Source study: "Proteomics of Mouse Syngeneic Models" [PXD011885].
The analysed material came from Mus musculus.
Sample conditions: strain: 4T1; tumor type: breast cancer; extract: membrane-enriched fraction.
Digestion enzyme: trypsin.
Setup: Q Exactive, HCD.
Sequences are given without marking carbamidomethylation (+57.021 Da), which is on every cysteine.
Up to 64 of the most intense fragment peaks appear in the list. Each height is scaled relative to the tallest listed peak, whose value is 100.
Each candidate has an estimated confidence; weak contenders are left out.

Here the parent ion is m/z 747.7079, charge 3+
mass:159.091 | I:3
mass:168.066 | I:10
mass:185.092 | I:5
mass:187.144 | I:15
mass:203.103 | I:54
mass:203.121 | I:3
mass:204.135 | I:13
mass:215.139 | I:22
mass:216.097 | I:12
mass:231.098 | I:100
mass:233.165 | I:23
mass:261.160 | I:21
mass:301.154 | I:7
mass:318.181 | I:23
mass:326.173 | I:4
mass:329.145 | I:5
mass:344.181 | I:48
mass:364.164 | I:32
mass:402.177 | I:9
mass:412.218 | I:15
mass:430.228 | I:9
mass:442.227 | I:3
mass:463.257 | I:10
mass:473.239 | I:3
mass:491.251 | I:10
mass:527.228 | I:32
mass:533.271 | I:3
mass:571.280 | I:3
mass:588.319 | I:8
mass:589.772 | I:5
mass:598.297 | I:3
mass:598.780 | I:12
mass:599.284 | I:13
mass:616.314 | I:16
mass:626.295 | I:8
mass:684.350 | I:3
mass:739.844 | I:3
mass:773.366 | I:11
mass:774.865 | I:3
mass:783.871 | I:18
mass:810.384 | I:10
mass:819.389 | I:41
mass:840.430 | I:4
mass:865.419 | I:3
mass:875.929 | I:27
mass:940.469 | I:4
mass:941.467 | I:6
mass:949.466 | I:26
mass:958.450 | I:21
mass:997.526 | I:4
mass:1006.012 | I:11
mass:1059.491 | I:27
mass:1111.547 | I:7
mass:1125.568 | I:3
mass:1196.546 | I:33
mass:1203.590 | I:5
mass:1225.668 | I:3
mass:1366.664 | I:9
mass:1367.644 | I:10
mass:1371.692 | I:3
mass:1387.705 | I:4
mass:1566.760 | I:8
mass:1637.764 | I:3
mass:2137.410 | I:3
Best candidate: TELFIAAEGIHTGQFVYCGK [high, 99%]
Molecular formula: C102H153N25O30S
Monoisotopic mass: 2240.0936 Da
Share of listed intensity explained: 73%
Backbone bonds with an ion: 14 of 19
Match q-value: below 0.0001
Measured neutral mass: 2240.102 Da
Matched peaks: 203.103 = a(2), 204.135 = y(2), 231.098 = b(2), 233.165 = internal LF-28, 261.160 = internal LF, 326.173 = b(3)-18, 329.145 = internal AAEG, 344.181 = b(3), 364.164 = y(3), 463.257 = a(4), 473.239 = b(4)-18, 491.251 = b(4), 527.228 = y(4), 589.772 = y(10)-18^2+, 598.780 = y(10)^2+, 599.284 = y(10)^2+ isotope, 626.295 = y(5), 739.844 = y(13)-17^2+, 773.366 = y(6), 774.865 = y(14)-18^2+, 783.871 = y(14)^2+, 810.384 = y(15)-18^2+, 819.389 = y(15)^2+, 875.929 = y(16)^2+, 940.469 = y(17)-18^2+, 949.466 = y(17)^2+, 958.450 = y(8), 1006.012 = y(18)^2+, 1059.491 = y(9), 1196.546 = y(10), 1366.664 = y(12), 1637.764 = y(15)